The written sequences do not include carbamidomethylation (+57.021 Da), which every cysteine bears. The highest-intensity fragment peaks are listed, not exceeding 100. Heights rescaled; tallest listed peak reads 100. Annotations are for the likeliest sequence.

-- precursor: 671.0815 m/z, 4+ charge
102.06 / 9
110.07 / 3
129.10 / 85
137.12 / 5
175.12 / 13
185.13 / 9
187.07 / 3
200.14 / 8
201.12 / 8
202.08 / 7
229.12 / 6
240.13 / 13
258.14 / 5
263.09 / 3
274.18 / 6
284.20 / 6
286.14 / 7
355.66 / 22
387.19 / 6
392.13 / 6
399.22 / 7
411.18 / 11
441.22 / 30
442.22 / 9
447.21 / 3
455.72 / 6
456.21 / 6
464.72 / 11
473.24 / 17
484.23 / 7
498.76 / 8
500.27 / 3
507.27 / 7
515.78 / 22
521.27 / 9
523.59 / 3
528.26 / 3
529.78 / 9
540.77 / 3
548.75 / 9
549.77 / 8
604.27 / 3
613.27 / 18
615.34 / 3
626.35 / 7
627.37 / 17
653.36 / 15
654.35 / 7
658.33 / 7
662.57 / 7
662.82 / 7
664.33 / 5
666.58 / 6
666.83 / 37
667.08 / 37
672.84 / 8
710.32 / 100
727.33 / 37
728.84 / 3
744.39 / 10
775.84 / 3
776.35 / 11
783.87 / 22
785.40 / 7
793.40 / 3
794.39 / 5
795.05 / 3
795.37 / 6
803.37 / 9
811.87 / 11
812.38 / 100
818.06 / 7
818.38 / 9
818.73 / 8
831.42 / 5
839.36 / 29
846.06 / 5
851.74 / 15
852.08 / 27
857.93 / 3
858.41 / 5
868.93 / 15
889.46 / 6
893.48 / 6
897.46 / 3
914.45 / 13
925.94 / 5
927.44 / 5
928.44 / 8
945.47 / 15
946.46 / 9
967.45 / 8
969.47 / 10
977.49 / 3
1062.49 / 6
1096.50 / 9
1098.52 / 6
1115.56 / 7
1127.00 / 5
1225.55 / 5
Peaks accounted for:
- y(1), 175.12
- y(3), 441.22
- y(5), 613.27
- y(6), 710.32
- y(6)(2+), 355.66
- y(7), 839.36
- y(8), 967.45
- y(8)(2+), 484.23
- y(9), 1096.50
- y(9)(2+), 548.75
- y(10), 1225.55
- y(12)(2+), 727.33
- y(13)(2+), 783.87
- y(14)(2+), 812.38
- y(15)(2+), 868.93
- y(16)(2+), 925.94
- y(17)(2+), 969.47
- y(19)(2+), 1062.49
- y(20)(2+), 1127.00
- y(21)(3+), 794.39
- y(22)(3+), 818.06
- y(23)(3+), 851.74
- b(6), 615.34
- b(7), 744.39
- b(8), 831.42
- b(9), 945.47
- b(9)(2+), 473.24
- b(10)(2+), 529.78
- b(11), 1115.56
- b(15)(2+), 793.40
- b(16)(2+), 857.93
- y(7)-18(2+), 411.18
- y(10)-18(2+), 604.27
- y(14)-18(2+), 803.37
- b(9)-18, 927.44
- b(9)-17, 928.44
- b(9)-17(2+), 464.72
- b(10)-17(2+), 521.27
- b(11)-17, 1098.52
- b(11)-17(2+), 549.77
- b(18)-18(2+), 977.49
- precursor-18(4+), 666.58
- precursor-17(4+), 666.83
- EG internal, 187.07
- AK internal, 200.14
- LD-28 internal, 201.12
- SN internal, 202.08
- LD internal, 229.12
- KE-18 internal, 240.13
- KE internal, 258.14
- LGL internal, 284.20
- GLD internal, 286.14
- EEK internal, 387.19
- LGLD internal, 399.22
- LEEK internal, 500.27
- imm(E), 102.06
- imm(H), 110.07
- precursor-17(4+) M+1, 667.08
- y(23)(3+) M+1, 852.08
Matches: {"KTAKEGESNLGLDLEEKEPGDHER": 0.99}
Modified residues: none
Formula: C111H181N33O44
Calculated mass: 2680.2940 Da
Cleavages seen: 20 of 23
Protein's organism: Homo sapiens
Neutral mass: 2680.297 Da
Order not shown by the fragments: D13-L14, G20-D21, H22-E23

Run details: Source organism: Homo sapiens. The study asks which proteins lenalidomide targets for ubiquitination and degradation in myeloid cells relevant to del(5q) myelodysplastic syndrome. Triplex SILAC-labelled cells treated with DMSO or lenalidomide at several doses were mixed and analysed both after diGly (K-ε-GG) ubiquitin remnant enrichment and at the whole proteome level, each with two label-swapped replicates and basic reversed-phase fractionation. The sample: extract: whole proteome; method: triplex SILAC (light/medium/heavy), basic reversed-phase fractionation, Q Exactive; silac mix: light DMSO, medium lenalidomide 1 uM, heavy lenalidomide 10 uM; fraction: 08. The proteins had been digested by trypsin. Precursor fragmentation: HCD.